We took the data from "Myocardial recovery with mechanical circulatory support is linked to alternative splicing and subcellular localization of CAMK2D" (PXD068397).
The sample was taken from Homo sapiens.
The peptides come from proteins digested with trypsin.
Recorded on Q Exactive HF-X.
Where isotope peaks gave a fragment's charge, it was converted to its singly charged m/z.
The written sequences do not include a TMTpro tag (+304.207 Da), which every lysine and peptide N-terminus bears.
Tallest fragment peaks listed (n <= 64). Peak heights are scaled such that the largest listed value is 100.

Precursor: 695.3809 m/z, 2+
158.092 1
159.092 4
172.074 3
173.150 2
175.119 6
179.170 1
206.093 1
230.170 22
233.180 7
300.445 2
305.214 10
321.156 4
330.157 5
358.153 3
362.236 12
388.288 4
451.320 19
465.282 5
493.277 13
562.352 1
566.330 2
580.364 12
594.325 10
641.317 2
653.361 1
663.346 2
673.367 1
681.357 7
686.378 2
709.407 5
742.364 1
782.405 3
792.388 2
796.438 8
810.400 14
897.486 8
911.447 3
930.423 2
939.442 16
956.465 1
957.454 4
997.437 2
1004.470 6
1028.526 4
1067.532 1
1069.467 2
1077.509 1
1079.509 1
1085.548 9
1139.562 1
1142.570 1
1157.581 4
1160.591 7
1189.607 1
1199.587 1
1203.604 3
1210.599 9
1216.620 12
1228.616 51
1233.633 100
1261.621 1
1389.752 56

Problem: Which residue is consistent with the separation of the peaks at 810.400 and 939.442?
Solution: Observed 129.042, residue mass 129.043, matched to glutamate (E).

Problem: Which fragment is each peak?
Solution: whole tag = 305.21 | b_1 = 362.24 | y_1 = 451.32 | a_2 = 465.28 | b_2 = 493.28 | y_2-H2O = 562.35 | a_3 = 566.33 | y_2 = 580.36 | b_3 = 594.33 | a_4 = 653.36 | b_4-H2O = 663.35 | b_4 = 681.36 | precursor-H2O++ = 686.38 | y_3 = 709.41 | a_5 = 782.41 | b_5-H2O = 792.39 | y_4 = 796.44 | b_5 = 810.40 | y_5 = 897.49 | a_6 = 911.45 | b_6 = 939.44 | y_6 = 1028.53 | precursor = 1389.75

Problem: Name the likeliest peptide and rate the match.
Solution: {"GMTSEEK": "99%"}